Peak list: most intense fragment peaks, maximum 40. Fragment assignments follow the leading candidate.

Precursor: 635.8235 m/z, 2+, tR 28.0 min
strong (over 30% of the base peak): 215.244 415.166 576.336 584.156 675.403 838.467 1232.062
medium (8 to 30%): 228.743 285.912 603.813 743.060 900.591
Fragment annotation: b4-H2O 415.166 | y5 576.336 | y6 675.403 | y7 838.467
Top hit: EGVM[Oxidation]YVGAK[Lactyl]TK [35%]
Neutral mass: 1269.632 Da

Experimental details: The sample was taken from Homo sapiens. Recorded for this sample: strain: HepG2; material: cells; health: hepatoblastoma; genotype: SIRT1 knockout; extract: lysine lactylation peptide enrichment (pan anti-Kla). Cleavage enzyme: trypsin. Measured on Q Exactive HF (HCD).